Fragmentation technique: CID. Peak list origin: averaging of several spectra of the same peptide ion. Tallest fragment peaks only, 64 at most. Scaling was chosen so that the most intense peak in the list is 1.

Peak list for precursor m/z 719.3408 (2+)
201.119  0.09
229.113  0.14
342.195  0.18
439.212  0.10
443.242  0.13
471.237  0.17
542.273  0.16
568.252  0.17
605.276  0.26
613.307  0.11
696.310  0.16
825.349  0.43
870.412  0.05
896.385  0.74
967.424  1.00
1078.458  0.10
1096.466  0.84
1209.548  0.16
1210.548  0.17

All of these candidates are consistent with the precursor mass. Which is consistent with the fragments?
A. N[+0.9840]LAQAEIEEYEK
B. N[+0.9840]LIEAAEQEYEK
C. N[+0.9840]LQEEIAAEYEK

N[+0.9840]LIEAAEQEYEK, candidate B. In terms of matched b and y ions, the counts are 6 for A, 15 for B and 6 for C.

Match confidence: 0.99
Explained peaks: {"201.119": "a2", "229.113": "b2", "342.195": "b3", "439.212": "y3", "443.242": "a4", "471.237": "b4", "542.273": "b5", "568.252": "y4", "605.276": "y10^2+", "613.307": "b6", "696.310": "y5", "825.349": "y6", "870.412": "b8", "896.385": "y7", "967.424": "y8", "1078.458": "y9-H2O", "1096.466": "y9", "1209.548": "y10", "1210.548": "y10 iso1"}